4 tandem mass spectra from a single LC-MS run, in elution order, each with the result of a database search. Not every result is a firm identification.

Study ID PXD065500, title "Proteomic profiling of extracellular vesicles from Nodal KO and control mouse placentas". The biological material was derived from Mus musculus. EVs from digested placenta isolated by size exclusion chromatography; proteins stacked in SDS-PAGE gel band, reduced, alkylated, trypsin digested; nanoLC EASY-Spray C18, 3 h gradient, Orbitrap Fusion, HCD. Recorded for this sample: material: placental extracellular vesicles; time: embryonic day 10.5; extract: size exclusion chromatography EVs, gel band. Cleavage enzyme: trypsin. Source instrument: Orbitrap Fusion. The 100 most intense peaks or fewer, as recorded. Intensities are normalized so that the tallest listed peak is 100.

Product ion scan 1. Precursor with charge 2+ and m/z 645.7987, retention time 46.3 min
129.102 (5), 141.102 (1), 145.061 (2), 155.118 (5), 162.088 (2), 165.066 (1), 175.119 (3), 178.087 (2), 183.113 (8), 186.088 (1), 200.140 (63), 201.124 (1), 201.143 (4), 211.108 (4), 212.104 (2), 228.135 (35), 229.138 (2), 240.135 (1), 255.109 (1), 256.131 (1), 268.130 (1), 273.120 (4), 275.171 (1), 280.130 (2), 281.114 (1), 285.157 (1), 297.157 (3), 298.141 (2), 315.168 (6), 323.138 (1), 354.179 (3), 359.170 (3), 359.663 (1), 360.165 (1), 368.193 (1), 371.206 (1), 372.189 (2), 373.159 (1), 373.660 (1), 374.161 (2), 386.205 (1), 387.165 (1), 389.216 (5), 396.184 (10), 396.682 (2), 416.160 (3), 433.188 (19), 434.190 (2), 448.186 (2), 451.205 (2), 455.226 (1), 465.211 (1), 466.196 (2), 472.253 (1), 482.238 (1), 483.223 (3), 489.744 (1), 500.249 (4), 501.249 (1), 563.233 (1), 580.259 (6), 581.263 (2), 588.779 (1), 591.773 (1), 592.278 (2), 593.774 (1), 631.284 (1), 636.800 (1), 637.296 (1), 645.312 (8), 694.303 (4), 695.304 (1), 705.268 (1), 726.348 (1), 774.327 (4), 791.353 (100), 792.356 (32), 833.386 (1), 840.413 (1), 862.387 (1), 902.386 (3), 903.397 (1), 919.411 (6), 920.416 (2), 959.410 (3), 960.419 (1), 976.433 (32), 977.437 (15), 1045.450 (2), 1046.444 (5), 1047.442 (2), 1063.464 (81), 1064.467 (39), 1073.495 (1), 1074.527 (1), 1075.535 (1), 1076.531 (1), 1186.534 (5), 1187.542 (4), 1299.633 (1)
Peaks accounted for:
ion	m/z
SG internal	145.061
y_1	175.119
LS-H2O internal	183.113
GQ internal	186.088
a_2	200.140
LS internal	201.124
a_2 isotope	201.143
b_2-NH3	211.108
PN internal	212.104
b_2	228.135
b_2 isotope	229.138
SGQ-H2O internal	255.109
SGQ internal	273.120
b_3-H2O	297.157
b_3-NH3	298.141
b_3	315.168
b_4-H2O	354.179
PNF internal	359.170
b_4	372.189
LSGQ internal	386.205
y_6++	396.184
y_6++ isotope	396.682
y_3-NH3	416.160
y_3	433.188
y_3 isotope	434.190
a_5	472.253
b_5-H2O	482.238
b_5-NH3	483.223
b_5	500.249
b_5 isotope	501.249
y_4-NH3	563.233
y_4	580.259
y_4 isotope	581.263
y_10++	588.779
p-H2O++	636.800
p-H2O++ isotope	637.296
y_5	694.303
y_5 isotope	695.304
y_6-NH3	774.327
y_6	791.353
y_6 isotope	792.356
y_7-NH3	902.386
y_7-NH3 isotope	903.397
y_7	919.411
y_7 isotope	920.416
y_8-NH3	959.410
y_8-NH3 isotope	960.419
y_8	976.433
y_8 isotope	977.437
y_9-H2O	1045.450
y_9-NH3	1046.444
y_9-NH3 isotope	1047.442
y_9	1063.464
y_9 isotope	1064.467
Best match: NLSGQPNFPC[+58.0055]R
Confidence: 90%
Organism: Mus musculus

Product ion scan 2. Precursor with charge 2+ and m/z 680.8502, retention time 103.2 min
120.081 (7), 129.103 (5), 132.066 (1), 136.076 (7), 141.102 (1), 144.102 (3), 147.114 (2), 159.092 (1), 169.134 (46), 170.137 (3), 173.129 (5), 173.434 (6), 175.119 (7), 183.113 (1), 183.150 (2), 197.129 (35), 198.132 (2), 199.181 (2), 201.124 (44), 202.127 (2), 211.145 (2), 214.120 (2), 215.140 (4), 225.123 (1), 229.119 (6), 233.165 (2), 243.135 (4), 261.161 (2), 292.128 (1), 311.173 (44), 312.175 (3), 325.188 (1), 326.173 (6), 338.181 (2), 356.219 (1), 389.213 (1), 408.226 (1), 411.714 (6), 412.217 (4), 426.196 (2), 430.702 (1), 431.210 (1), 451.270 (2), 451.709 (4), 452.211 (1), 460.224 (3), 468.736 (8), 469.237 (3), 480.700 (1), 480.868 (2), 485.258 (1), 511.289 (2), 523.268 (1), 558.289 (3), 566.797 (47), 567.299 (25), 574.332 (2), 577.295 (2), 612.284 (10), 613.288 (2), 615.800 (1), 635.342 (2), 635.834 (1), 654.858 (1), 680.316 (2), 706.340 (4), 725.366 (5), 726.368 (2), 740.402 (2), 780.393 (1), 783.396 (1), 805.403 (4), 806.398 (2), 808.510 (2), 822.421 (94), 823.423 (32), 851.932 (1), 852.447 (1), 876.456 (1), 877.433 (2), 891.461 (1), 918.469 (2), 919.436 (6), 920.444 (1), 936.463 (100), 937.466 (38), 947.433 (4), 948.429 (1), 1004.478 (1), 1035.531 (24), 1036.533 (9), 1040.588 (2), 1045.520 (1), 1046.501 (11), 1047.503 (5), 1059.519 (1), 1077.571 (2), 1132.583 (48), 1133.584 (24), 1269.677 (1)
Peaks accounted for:
ion	m/z
Y immonium	136.076
PV-CO internal	169.134
PV-CO internal isotope	170.137
y_1	175.119
IP-CO internal	183.150
PV internal	197.129
PV internal isotope	198.132
a_2	201.124
a_2 isotope	202.127
IP internal	211.145
VN internal	214.120
b_2	229.119
PVN internal	311.173
PVN internal isotope	312.175
NPL internal	325.188
b_3	326.173
y_2	338.181
PVNP internal	408.226
y_6++	411.714
y_6++ isotope	412.217
y_3	451.270
y_7-NH3++	460.224
y_7++	468.736
y_7++ isotope	469.237
y_9++	566.797
y_9++ isotope	567.299
y_4	612.284
y_4 isotope	613.288
y_5	725.366
y_5 isotope	726.368
y_6	822.421
y_6 isotope	823.423
y_7-NH3	919.436
y_7-NH3 isotope	920.444
y_7	936.463
y_7 isotope	937.466
y_8	1035.531
y_8 isotope	1036.533
y_9	1132.583
y_9 isotope	1133.584
Best match: DIPVNPLC[+58.0055]IYR
Confidence: 90%
Organism: Mus musculus

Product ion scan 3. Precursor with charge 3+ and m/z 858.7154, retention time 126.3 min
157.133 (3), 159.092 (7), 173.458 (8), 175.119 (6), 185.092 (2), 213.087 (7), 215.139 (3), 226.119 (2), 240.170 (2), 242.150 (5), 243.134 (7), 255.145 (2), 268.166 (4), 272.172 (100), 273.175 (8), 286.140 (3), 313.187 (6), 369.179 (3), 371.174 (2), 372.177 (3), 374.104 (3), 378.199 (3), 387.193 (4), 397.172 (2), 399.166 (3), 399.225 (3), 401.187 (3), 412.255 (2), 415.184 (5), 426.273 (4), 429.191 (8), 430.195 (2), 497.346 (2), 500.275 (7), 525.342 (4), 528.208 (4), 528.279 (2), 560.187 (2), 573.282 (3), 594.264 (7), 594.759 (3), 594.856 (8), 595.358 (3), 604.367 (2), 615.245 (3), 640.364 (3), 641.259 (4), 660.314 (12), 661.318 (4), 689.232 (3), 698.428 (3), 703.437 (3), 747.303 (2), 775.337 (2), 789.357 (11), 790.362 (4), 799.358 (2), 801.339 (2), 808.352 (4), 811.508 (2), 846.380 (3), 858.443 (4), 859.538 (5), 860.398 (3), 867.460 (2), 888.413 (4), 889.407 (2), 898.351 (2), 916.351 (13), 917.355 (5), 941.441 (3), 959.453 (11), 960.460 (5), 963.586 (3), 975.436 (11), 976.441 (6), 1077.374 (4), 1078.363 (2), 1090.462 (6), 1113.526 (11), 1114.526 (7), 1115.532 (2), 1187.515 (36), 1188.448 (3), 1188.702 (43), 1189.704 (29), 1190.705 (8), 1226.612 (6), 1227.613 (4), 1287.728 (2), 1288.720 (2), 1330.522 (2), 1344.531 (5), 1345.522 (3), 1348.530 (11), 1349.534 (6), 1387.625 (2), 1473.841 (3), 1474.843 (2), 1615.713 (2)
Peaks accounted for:
ion	m/z
a_2	157.133
W immonium	159.092
y_1	175.119
PD-CO internal	185.092
PD internal	213.087
APG internal	226.119
b_3	242.150
y_2-NH3	255.145
PGL internal	268.166
y_2	272.172
y_2 isotope	273.175
b_4	313.187
C[+58.0055]PD internal	374.104
y_3	387.193
PDW internal	399.166
ALVD internal	399.225
b_5	426.273
a_6	497.346
b_6	525.342
PDWE internal	528.208
C[+58.0055]PDW internal	560.187
y_4	573.282
y_9++	594.264
y_9++ isotope	594.759
PDWES internal	615.245
b_7	640.364
PGLC[+58.0055]PD internal	641.259
y_5	660.314
y_5 isotope	661.318
y_6	789.357
y_6 isotope	790.362
y_13++	808.352
b_9	888.413
b_9 isotope	889.407
b_10-H2O	941.441
b_10	959.453
b_10 isotope	960.460
y_7	975.436
y_7 isotope	976.441
y_8	1090.462
b_12	1113.526
b_12 isotope	1114.526
b_12 2nd isotope	1115.532
y_9	1187.515
b_13	1226.612
b_13 isotope	1227.613
y_10-H2O	1330.522
y_10	1348.530
y_10 isotope	1349.534
b_14	1387.625
y_13	1615.713
Best match: ALGALVDSC[+58.0055]APGLC[+58.0055]PDWESWDPR
Confidence: 90%
Organism: Mus musculus

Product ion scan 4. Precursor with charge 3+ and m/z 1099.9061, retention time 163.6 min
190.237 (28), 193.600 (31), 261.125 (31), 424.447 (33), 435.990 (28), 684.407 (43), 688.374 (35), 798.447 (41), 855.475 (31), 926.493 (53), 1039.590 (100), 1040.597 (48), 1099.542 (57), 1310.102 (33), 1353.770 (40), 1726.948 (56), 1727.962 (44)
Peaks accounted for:
ion	m/z
PY internal	261.125
y_6	684.407
PYITNV internal	688.374
y_7	798.447
y_15-NH3++	855.475
y_8	926.493
y_9	1039.590
y_9 isotope	1040.597
y_12	1353.770
y_15	1726.948
y_15 isotope	1727.962
Best match: GQVLSVC[+58.0055]VEEENIIPYITNVLQNPDLALR
Confidence: 60%
Other candidates: other [40%]